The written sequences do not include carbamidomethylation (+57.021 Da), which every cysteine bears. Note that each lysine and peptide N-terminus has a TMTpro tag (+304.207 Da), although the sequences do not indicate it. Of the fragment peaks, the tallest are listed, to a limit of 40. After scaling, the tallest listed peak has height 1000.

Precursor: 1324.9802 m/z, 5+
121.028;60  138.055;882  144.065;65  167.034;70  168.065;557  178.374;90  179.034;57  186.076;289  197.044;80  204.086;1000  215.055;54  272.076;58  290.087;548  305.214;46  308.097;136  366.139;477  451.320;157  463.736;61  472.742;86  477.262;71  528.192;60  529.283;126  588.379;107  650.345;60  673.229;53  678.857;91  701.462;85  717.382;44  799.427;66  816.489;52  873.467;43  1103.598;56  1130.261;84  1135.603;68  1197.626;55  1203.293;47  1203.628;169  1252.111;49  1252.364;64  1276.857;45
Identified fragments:
451.320,y1
588.379,y2
701.462,y3
816.489,y4
1103.598,y7
717.382,y10^2
477.262,b2
472.742,b6^2
529.283,b7^2
650.345,b9^2
678.857,b10^2
799.427,b12^2
463.736,b6-H2O^2
138.055,HexNAc fragment
144.065,HexNAc fragment
168.065,HexNAc-2H2O
186.076,HexNAc-H2O
204.086,HexNAc
290.087,NeuGc-H2O
308.097,NeuGc
366.139,HexHexNAc
528.192,Hex2HexNAc
1135.603,Y0^3
1203.293,Y1^3
305.214,whole tag
1203.628,Y1^3 iso1
Call: GDTHTQILEGLQFN(HexNAc5Hex6NeuGc4)LTQTSEADIHK
Chance of being right: 0.90
Lower-ranked matches: n/a
PTMs: an N-glycan of composition HexNAc5Hex6NeuGc4 on N14; Molecular formula: C256[13C]14H433N45[15N]4O140; Theoretical neutral mass: 6619.8620 Da; Explained intensity: 86%; Cleavages seen: 12 of 24

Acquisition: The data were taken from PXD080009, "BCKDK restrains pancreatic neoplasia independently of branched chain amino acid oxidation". This sample is of Mus musculus origin. Sample conditions: material: pancreas tissue; extract: phosphopeptide enrichment (Fe-NTA). The peptides result from digestion with trypsin. MS/MS on Orbitrap Fusion Lumos, fragmentation by HCD.